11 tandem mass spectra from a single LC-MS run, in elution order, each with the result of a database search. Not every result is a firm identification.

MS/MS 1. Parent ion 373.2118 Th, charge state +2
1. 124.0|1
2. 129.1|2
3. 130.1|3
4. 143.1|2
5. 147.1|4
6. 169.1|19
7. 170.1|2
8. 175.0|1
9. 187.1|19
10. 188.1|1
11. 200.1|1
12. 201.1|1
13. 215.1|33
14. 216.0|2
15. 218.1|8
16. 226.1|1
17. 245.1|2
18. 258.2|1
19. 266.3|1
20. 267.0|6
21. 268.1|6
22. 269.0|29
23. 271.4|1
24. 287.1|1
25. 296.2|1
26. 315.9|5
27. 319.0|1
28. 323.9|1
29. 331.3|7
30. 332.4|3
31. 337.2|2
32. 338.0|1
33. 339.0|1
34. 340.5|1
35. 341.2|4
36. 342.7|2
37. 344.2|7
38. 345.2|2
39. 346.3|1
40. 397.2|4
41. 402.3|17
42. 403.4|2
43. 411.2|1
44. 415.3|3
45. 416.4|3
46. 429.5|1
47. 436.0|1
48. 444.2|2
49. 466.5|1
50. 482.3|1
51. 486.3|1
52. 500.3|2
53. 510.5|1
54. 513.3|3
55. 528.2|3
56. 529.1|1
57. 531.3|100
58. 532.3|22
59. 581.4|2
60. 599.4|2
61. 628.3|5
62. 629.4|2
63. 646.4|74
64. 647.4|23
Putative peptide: VDEAIAK [very likely, 90%]
Chemical formula: C32H56N8O12; Mass error: +9.8 ppm; Matched intensity: 74%; Taxon: Mesomycoplasma hyopneumoniae; Measured neutral mass: 744.409 Da; Residues the ladder does not order: none
Ions assigned:
- 130.1: y1-NH3
- 147.1: y1
- 187.1: a2
- 215.1: b2
- 218.1: y2
- 331.3: y3
- 344.2: b3
- 397.2: b4-H2O
- 402.3: y4
- 403.4: y4 M+1
- 415.3: b4
- 513.3: y5-H2O
- 528.2: b5
- 529.1: b5 M+1
- 531.3: y5
- 532.3: y5 M+1
- 599.4: b6
- 628.3: y6-H2O
- 629.4: y6-H2O M+1
- 646.4: y6
- 647.4: y6 M+1

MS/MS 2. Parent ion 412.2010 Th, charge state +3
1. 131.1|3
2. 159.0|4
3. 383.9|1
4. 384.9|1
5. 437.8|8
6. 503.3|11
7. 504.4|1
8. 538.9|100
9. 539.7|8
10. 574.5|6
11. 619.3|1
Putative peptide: SAAMFHNVTEK [very likely, 90%]
Chemical formula: C53H83N15O17S; Mass error: -0.0 ppm; Matched intensity: 91%; Taxon: Mesomycoplasma hyopneumoniae; Measured neutral mass: 1233.581 Da; Residues the ladder does not order: F5-K11
Ions assigned:
- 131.1: a2
- 159.0: b2
- 437.8: y7²⁺
- 503.3: y8²⁺
- 538.9: y9²⁺
- 574.5: y10²⁺

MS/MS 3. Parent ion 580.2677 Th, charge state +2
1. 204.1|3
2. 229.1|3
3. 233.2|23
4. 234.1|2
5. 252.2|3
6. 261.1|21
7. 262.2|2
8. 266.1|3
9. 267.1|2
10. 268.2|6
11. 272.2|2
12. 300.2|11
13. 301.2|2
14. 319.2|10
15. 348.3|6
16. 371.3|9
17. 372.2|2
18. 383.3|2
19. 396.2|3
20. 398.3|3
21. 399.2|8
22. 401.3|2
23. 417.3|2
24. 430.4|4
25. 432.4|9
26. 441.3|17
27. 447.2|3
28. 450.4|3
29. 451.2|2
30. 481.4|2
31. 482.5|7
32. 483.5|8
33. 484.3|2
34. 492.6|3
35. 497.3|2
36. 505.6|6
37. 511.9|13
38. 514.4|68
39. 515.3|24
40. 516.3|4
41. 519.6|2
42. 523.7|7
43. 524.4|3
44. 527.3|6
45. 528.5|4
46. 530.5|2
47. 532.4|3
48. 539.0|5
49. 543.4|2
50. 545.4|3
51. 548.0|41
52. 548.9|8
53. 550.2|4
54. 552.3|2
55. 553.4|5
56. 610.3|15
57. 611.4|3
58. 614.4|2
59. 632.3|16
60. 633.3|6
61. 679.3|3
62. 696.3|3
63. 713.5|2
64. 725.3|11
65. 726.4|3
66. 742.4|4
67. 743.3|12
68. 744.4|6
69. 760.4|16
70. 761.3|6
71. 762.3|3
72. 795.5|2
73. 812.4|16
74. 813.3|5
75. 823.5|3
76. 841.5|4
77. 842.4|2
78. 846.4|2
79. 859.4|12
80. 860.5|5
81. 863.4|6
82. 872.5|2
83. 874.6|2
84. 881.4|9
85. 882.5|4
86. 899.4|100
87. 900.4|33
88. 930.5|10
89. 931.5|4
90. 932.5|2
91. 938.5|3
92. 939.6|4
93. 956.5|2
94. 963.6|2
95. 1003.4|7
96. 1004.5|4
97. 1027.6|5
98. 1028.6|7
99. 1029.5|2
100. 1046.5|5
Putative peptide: LFSSDYQN[Deamidated]GK [near certain, 98%]
Chemical formula: C51H74N12O19; Mass error: +1.3 ppm; Matched intensity: 38%; Taxon: Mesomycoplasma hyopneumoniae; Measured neutral mass: 1158.521 Da; Residues the ladder does not order: G9-K10
Ions assigned:
- 204.1: y2
- 233.2: a2
- 261.1: b2
- 319.2: y3
- 348.3: b3
- 441.3: y8-H2O²⁺
- 447.2: y4
- 550.2: b5
- 610.3: y5
- 611.4: y5 M+1
- 725.3: y6
- 726.4: y6 M+1
- 812.4: y7
- 813.3: y7 M+1
- 841.5: b7
- 842.4: b7 M+1
- 881.4: y8-H2O
- 899.4: y8
- 900.4: y8 M+1
- 956.5: b8
- 1046.5: y9

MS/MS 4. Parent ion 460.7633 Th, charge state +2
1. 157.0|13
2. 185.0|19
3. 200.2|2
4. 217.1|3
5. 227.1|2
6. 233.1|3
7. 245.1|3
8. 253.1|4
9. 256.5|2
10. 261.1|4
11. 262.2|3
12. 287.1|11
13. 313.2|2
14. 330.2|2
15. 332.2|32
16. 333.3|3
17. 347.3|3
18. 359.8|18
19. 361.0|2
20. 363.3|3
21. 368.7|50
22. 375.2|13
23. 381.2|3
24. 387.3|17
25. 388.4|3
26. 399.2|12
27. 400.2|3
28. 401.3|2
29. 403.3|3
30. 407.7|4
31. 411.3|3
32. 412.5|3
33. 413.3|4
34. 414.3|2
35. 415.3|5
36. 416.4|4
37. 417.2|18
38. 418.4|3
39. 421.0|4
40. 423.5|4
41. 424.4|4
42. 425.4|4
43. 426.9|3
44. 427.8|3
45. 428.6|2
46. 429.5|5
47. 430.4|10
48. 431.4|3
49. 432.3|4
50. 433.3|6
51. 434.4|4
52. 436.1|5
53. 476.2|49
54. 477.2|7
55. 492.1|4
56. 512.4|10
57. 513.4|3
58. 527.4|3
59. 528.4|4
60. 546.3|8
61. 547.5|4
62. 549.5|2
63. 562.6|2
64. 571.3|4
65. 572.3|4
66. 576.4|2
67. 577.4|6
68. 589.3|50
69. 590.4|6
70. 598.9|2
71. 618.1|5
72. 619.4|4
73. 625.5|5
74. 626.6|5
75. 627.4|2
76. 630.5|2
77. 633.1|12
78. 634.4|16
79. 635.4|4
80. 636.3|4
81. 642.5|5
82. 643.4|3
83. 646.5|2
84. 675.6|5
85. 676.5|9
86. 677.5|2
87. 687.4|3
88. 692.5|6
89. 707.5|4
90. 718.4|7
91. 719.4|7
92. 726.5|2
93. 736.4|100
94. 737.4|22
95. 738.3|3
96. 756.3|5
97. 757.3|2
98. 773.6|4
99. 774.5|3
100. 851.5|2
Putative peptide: ALFLTNNK [near certain, 99%]
Chemical formula: C42H69N11O12; Mass error: -0.7 ppm; Matched intensity: 54%; Taxon: Mesomycoplasma hyopneumoniae; Measured neutral mass: 919.512 Da; Residues the ladder does not order: A1-L2, N7-K8
Ions assigned:
- 157.0: a2
- 185.0: b2
- 261.1: y2
- 332.2: b3
- 359.8: y6-H2O²⁺
- 368.7: y6²⁺
- 375.2: y3
- 417.2: a4
- 476.2: y4
- 477.2: y4 M+1
- 546.3: b5
- 571.3: y5-H2O
- 589.3: y5
- 590.4: y5 M+1
- 736.4: y6
- 737.4: y6 M+1

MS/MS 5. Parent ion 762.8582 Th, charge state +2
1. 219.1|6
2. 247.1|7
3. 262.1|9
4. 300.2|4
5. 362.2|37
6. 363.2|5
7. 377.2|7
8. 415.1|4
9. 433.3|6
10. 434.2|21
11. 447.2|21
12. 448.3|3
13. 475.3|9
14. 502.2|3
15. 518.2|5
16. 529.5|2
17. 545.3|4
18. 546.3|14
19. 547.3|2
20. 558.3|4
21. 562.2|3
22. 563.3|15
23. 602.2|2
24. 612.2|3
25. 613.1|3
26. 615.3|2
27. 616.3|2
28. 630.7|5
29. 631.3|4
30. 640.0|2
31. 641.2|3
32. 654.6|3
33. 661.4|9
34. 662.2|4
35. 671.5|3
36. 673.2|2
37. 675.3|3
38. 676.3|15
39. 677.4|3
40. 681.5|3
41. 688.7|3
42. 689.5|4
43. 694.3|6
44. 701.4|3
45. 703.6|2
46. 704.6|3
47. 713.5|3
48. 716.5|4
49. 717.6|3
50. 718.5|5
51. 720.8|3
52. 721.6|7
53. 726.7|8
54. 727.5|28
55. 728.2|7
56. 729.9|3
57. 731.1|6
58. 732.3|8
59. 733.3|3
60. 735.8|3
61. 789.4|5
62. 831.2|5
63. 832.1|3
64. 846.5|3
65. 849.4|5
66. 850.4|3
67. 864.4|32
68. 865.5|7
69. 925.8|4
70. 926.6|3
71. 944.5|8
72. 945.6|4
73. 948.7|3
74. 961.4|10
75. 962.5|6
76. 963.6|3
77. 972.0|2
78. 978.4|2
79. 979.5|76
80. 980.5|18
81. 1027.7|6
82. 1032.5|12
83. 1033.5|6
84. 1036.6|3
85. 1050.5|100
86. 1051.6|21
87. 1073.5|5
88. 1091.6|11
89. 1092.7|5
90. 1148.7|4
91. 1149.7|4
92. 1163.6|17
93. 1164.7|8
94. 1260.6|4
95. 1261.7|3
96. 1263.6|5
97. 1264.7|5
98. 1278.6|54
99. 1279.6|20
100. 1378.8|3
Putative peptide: FVDIADTSLEGN[Deamidated]DK [near certain, 99%]
Chemical formula: C65H101N15O27; Mass error: +1.8 ppm; Matched intensity: 71%; Taxon: Mesomycoplasma hyopneumoniae; Measured neutral mass: 1523.702 Da; Residues the ladder does not order: F1-V2, T7-S8, D13-K14
Ions assigned:
- 247.1: b2
- 262.1: y2
- 362.2: b3
- 363.2: b3 M+1
- 377.2: y3
- 434.2: y4
- 447.2: a4
- 475.3: b4
- 545.3: y5-H2O
- 546.3: b5
- 547.3: b5 M+1
- 563.3: y5
- 661.4: b6
- 662.2: b6 M+1
- 676.3: y6
- 677.4: y6 M+1
- 846.5: y8-H2O
- 849.4: b8
- 850.4: b8 M+1
- 864.4: y8
- 865.5: y8 M+1
- 944.5: b9-H2O
- 945.6: b9-H2O M+1
- 961.4: y9-H2O
- 979.5: y9
- 980.5: y9 M+1
- 1032.5: y10-H2O
- 1050.5: y10
- 1051.6: y10 M+1
- 1073.5: b10-H2O
- 1091.6: b10
- 1092.7: b10 M+1
- 1148.7: b11
- 1163.6: y11
- 1164.7: y11 M+1
- 1260.6: y12-H2O
- 1261.7: y12-H2O M+1
- 1263.6: b12
- 1264.7: b12 M+1
- 1278.6: y12
- 1279.6: y12 M+1

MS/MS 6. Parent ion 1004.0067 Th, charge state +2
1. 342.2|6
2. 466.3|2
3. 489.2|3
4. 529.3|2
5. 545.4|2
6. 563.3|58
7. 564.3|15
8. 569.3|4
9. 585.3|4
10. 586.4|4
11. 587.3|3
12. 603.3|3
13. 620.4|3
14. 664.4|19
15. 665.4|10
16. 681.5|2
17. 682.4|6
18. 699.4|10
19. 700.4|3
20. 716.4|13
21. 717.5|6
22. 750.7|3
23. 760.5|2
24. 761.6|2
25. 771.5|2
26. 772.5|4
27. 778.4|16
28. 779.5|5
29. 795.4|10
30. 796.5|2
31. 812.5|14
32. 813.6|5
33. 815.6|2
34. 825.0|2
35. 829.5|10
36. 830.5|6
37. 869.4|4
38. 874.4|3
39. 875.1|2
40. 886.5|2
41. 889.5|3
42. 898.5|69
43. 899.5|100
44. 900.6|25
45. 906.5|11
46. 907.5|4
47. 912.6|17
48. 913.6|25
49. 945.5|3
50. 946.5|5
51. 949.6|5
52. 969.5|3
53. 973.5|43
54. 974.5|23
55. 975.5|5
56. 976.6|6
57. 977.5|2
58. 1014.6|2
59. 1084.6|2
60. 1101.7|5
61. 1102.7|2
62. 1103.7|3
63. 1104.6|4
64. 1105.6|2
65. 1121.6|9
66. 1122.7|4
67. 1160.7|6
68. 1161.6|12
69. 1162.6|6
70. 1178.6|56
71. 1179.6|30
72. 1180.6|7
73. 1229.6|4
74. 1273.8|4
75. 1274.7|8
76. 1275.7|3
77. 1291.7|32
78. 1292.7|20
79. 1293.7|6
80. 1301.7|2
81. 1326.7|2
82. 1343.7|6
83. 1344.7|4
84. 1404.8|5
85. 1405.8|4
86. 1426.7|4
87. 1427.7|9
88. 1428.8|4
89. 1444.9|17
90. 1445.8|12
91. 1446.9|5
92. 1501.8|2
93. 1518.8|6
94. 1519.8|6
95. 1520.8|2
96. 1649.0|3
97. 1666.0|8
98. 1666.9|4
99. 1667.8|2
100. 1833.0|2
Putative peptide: NQVFNILGQSQNTPQYR [near certain, 99%]
Chemical formula: C87H135N27O28; Mass error: +0.9 ppm; Matched intensity: 57%; Measured neutral mass: 2005.999 Da; Residues the ladder does not order: N1-V3, Q15-Y16
Ions assigned:
- 342.2: b3
- 466.3: y3
- 489.2: b4
- 545.4: y4-H2O
- 563.3: y4
- 564.3: y4 M+1
- 585.3: b5-H2O
- 586.4: b5-NH3
- 603.3: b5
- 664.4: y5
- 665.4: y5 M+1
- 699.4: b6-NH3
- 700.4: b6-NH3 M+1
- 716.4: b6
- 717.5: b6 M+1
- 778.4: y6
- 779.5: y6 M+1
- 812.5: b7-NH3
- 813.6: b7-NH3 M+1
- 829.5: b7
- 830.5: b7 M+1
- 869.4: b8-NH3
- 886.5: b8
- 889.5: y7-NH3
- 906.5: y7
- 907.5: y7 M+1
- 976.6: y8-NH3
- 977.5: y8-NH3 M+1
- 1014.6: b9
- 1084.6: b10-NH3
- 1101.7: b10
- 1102.7: b10 M+1
- 1103.7: y9-H2O
- 1104.6: y9-NH3
- 1105.6: y9-NH3 M+1
- 1121.6: y9
- 1122.7: y9 M+1
- 1161.6: y10-NH3
- 1162.6: y10-NH3 M+1
- 1178.6: y10
- 1179.6: y10 M+1
- 1229.6: b11
- 1273.8: y11-H2O
- 1274.7: y11-NH3
- 1275.7: y11-NH3 M+1
- 1291.7: y11
- 1292.7: y11 M+1
- 1326.7: b12-NH3
- 1343.7: b12
- 1344.7: b12 M+1
- 1404.8: y12
- 1405.8: y12 M+1
- 1426.7: b13-H2O
- 1427.7: b13-NH3
- 1428.8: b13-NH3 M+1
- 1444.9: b13
- 1445.8: b13 M+1
- 1501.8: y13-NH3
- 1518.8: y13
- 1519.8: y13 M+1
- 1666.0: y14
- 1666.9: y14 M+1
- 1833.0: b16

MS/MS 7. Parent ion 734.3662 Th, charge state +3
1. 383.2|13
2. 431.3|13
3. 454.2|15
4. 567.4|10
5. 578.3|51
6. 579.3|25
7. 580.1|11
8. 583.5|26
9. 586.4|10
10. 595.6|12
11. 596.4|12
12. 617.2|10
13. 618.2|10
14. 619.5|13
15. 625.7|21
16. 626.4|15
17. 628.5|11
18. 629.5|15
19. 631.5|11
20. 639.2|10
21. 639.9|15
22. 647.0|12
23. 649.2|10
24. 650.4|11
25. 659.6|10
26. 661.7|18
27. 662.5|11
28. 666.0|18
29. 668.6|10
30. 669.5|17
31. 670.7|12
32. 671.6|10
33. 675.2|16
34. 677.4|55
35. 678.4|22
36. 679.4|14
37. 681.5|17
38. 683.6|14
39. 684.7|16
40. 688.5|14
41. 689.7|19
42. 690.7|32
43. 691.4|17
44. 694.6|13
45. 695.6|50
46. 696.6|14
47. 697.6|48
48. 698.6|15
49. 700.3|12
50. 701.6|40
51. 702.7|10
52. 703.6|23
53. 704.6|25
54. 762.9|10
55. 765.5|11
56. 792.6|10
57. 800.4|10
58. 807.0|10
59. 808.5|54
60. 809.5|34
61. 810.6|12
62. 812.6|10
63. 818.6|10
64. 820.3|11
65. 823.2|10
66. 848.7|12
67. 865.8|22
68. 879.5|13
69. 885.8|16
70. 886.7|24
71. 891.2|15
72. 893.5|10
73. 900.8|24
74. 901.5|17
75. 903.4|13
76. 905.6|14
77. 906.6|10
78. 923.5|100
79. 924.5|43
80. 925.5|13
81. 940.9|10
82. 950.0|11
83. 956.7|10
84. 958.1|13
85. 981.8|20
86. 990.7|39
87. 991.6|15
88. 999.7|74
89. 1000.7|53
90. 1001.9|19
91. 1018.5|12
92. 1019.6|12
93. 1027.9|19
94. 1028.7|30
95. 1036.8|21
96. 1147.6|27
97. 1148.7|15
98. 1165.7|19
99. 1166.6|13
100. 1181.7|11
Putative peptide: EASLAIAHGADEIDMVM[Oxidation]NIGK [very likely, 90%]
Chemical formula: C92H153N25O33S2; Mass error: +12.0 ppm; Matched intensity: 37%; Taxon: Mesomycoplasma hyopneumoniae; Measured neutral mass: 2200.077 Da; Residues the ladder does not order: A2-I13, N18-I19, G20-K21
Ions assigned:
- 383.2: b4-H2O
- 431.3: y4
- 567.4: b6-H2O
- 578.3: y5
- 579.3: y5 M+1
- 583.5: y10²⁺ or b12²⁺
- 639.9: b13²⁺
- 677.4: y6
- 678.4: y6 M+1
- 697.6: b14²⁺
- 762.9: b15²⁺
- 808.5: y7
- 809.5: y7 M+1
- 812.6: b16²⁺
- 923.5: y8
- 924.5: y8 M+1
- 990.7: b19-H2O²⁺
- 999.7: b19²⁺
- 1018.5: y9-H2O or b11-H2O
- 1036.8: y20²⁺
- 1147.6: b12-H2O or y10-H2O
- 1165.7: y10 or b12

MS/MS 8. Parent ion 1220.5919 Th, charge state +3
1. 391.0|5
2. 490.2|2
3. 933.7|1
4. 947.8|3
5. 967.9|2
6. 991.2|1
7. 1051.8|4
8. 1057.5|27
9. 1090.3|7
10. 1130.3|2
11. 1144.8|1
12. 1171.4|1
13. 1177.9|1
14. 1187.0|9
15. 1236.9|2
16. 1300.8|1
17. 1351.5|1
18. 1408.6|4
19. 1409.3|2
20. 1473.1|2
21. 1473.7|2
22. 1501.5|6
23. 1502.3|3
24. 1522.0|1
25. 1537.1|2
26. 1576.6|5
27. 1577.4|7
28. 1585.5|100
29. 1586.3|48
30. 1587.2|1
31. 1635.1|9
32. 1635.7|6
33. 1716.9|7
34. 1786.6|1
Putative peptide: NLYVPAGENTEVNYN[Deamidated]SPNYFRPGNPSVFGINSK [long shot, 25%]; alternatively NLYVPAGENTEVNYNSPNYFRPGNPSVFGIN[Deamidated]SK [long shot, 20%]; alternatively NLYVPAGENTEVNYNSPNYFRPGN[Deamidated]PSVFGINSK [long shot, 15%]; alternatively NLYVPAGENTEVNYNSPN[Deamidated]YFRPGNPSVFGINSK [long shot, 15%]; alternatively none of these [long shot, 25%]
The doubt is over which residue is modified.
Measured neutral mass: 3658.754 Da
Ions assigned (top candidate):
- 391.0: b3
- 490.2: b4
- 947.8: y17²⁺
- 1057.5: y29³⁺
- 1187.0: y21²⁺
- 1408.6: y25²⁺
- 1473.1: y26²⁺
- 1501.5: y27²⁺
- 1576.6: y29-H2O²⁺
- 1585.5: y29²⁺
- 1635.1: y30²⁺
- 1716.9: y31²⁺

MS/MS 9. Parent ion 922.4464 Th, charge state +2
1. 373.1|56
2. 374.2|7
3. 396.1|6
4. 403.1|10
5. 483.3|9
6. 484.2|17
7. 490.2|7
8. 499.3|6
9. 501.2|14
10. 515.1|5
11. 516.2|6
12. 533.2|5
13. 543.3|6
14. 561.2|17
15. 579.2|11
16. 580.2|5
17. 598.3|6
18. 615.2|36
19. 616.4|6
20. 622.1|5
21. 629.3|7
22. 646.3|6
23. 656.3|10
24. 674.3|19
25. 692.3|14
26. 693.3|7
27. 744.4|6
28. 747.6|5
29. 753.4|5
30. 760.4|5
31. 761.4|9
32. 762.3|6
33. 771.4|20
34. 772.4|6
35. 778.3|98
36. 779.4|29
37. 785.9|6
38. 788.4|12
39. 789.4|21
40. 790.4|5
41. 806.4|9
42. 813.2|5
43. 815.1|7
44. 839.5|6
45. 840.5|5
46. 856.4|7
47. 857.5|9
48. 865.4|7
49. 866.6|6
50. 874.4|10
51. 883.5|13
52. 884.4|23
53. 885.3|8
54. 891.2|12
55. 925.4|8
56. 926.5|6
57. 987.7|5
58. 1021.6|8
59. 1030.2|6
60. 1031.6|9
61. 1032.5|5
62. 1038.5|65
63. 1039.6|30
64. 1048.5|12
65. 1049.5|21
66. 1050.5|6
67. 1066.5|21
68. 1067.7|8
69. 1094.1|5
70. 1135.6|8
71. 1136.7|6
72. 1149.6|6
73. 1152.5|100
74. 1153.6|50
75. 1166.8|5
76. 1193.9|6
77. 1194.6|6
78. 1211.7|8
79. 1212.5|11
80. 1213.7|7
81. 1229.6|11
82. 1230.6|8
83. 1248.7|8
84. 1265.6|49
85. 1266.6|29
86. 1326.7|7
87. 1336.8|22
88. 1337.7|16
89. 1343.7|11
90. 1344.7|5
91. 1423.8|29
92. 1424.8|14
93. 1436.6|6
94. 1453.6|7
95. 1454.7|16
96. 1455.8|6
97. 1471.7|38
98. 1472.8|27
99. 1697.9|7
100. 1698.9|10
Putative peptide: N[Deamidated]GTFSALNLFYNQPEK [very likely, 95%]
Chemical formula: C84H122N20O27; Mass error: -0.3 ppm; Matched intensity: 77%; Taxon: Mesomycoplasma hyopneumoniae; Measured neutral mass: 1842.878 Da; Residues the ladder does not order: N1-T3, P14-E15
Ions assigned:
- 373.1: y3
- 374.2: y3 M+1
- 403.1: b4-H2O
- 483.3: y4-H2O
- 484.2: y4-NH3
- 490.2: b5-H2O
- 501.2: y4
- 561.2: b6-H2O
- 579.2: b6
- 580.2: b6 M+1
- 598.3: y5-NH3
- 615.2: y5
- 616.4: y5 M+1
- 674.3: b7-H2O
- 692.3: b7
- 693.3: b7 M+1
- 760.4: y6-H2O
- 761.4: y6-NH3
- 778.3: y6
- 779.4: y6 M+1
- 785.9: y13²⁺
- 788.4: b8-H2O
- 806.4: b8
- 925.4: y7
- 926.5: y7 M+1
- 1021.6: y8-NH3
- 1038.5: y8
- 1039.6: y8 M+1
- 1048.5: b10-H2O
- 1049.5: b10-NH3
- 1050.5: b10-NH3 M+1
- 1066.5: b10
- 1067.7: b10 M+1
- 1135.6: y9-NH3
- 1136.7: y9-NH3 M+1
- 1152.5: y9
- 1153.6: y9 M+1
- 1211.7: b11-H2O
- 1212.5: b11-NH3
- 1213.7: b11-NH3 M+1
- 1229.6: b11
- 1230.6: b11 M+1
- 1248.7: y10-NH3
- 1265.6: y10
- 1266.6: y10 M+1
- 1326.7: b12-NH3
- 1336.8: y11
- 1337.7: y11 M+1
- 1343.7: b12
- 1344.7: b12 M+1
- 1423.8: y12
- 1424.8: y12 M+1
- 1453.6: b13-H2O
- 1454.7: b13-NH3
- 1455.8: b13-NH3 M+1
- 1471.7: b13
- 1472.8: b13 M+1
- 1697.9: b15

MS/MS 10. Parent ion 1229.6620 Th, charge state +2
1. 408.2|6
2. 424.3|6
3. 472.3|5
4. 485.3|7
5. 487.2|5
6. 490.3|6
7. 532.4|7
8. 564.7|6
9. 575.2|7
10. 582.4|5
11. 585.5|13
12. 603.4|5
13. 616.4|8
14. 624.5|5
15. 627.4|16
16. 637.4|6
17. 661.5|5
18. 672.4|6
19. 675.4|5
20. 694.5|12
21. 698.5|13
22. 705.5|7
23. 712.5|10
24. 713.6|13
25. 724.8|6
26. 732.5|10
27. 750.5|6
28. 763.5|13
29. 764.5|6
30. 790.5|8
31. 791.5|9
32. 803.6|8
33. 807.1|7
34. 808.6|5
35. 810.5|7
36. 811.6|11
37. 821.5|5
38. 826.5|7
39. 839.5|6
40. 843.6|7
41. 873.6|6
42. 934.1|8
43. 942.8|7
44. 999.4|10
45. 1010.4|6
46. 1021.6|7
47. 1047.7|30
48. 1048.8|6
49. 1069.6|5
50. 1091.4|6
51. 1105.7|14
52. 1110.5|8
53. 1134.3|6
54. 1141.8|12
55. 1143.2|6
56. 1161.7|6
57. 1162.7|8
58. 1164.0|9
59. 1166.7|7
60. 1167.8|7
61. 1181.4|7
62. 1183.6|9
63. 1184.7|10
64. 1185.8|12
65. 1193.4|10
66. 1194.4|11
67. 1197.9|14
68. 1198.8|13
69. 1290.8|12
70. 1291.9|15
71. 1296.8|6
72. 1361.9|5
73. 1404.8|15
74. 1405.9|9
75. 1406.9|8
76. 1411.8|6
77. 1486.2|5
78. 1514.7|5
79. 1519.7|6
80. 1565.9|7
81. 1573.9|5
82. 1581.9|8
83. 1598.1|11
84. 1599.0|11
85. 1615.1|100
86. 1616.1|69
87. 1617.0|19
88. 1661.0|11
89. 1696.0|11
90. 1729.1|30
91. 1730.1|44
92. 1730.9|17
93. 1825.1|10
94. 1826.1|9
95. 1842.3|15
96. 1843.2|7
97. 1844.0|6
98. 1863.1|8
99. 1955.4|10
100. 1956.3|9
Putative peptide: SNSTILLNPLNENGNIFNLEIK as its M+1 isotope [likely, 75%]; alternatively SNSTILLNPLNEN[Deamidated]GNIFNLEIK [long shot, 15%]
The 1 Da shift has two readings: isotope or deamidation.
Taxon: Mesomycoplasma hyopneumoniae; Measured neutral mass: 2457.309 Da (M+1 peak)
Ions assigned (top candidate):
- 616.4: y5 or b6
- 712.5: b7-NH3
- 763.5: y6
- 764.5: y6 M+1
- 826.5: b8-NH3
- 843.6: b8
- 1047.7: y9
- 1048.8: y9 M+1
- 1161.7: y10
- 1185.8: y21²⁺
- 1290.8: y11
- 1296.8: b12
- 1404.8: y12
- 1405.9: y12 M+1
- 1581.9: b15
- 1615.1: y14
- 1616.1: y14 M+1
- 1729.1: y15
- 1825.1: b17-NH3 or y16-NH3
- 1842.3: y16 or b17
- 1955.4: y17

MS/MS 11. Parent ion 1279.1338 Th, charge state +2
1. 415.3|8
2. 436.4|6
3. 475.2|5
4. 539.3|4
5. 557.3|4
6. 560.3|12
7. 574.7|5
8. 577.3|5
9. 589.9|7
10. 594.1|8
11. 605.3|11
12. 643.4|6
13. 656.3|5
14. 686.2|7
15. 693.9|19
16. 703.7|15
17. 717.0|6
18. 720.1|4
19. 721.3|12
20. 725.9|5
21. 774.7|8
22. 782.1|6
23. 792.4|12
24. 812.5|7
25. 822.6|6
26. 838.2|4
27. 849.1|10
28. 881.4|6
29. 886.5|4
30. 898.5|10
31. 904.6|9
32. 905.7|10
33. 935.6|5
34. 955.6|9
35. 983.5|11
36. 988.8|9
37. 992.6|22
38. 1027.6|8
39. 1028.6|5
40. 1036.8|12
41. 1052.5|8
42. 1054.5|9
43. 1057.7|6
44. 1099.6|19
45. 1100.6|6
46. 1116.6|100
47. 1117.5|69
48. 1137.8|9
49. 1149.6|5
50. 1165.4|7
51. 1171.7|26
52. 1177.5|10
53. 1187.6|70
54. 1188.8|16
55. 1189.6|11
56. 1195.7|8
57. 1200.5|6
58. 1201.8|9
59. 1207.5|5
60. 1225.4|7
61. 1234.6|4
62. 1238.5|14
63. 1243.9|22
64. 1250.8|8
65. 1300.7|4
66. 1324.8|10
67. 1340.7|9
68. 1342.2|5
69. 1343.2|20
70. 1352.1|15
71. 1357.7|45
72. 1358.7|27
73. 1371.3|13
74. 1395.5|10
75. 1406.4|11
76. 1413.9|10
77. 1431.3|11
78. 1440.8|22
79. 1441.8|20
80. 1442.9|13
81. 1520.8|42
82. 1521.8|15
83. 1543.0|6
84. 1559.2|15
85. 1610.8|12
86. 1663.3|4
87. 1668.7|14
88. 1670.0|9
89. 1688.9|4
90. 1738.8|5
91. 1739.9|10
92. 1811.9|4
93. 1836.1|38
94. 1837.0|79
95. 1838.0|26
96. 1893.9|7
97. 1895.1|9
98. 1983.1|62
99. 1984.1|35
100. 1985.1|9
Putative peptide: FDLVVFPAFYGIAPDIQGEN[Deamidated]SEK [toss-up, 60%]; alternatively FDLVVFPAFYGIAPDIQ[Deamidated]GENSEK [long shot, 30%]; alternatively FDLVVFPAFYGIAPDIQGENSEK as its M+1 isotope [long shot, 5%]
Taxon: Mesomycoplasma hyopneumoniae; Measured neutral mass: 2556.253 Da
Ions assigned (top candidate):
- 475.2: b4
- 721.3: b6
- 792.4: y7
- 992.6: y18²⁺
- 1036.8: b9
- 1099.6: y10-H2O
- 1171.7: a10
- 1340.7: y13-H2O
- 1440.8: b13
- 1441.8: b13 M+1
- 1668.7: y15
- 1739.9: y16
- 1837.0: y17
- 1838.0: y17 M+1
- 1893.9: b17
- 1895.1: b17 M+1

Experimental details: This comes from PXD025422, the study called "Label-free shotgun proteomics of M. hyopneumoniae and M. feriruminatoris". Species in the dataset: Mesomycoplasma hyopneumoniae 232 and Mycoplasma feriruminatoris. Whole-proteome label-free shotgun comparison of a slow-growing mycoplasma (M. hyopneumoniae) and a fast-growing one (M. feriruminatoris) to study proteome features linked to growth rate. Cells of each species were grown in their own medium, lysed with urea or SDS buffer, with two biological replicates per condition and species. Washed cell pellets lysed in urea or SDS (FASP) buffer, reduced, alkylated, digested with Lys-C then trypsin, C18 desalted; nanoLC C18 120 min gradient on LTQ-Orbitrap Velos Pro, positive DDA top-20 CID. The sample: strain: 232; material: cells; medium: Hayflick medium without glucose with 0.5% sodium pyruvate; time: 48 h growth. The digesting enzyme was trypsin. Mass spectrometer LTQ Orbitrap Velos, fragmentation CID. The fragment scans are low resolution (about ±0.5 m/z).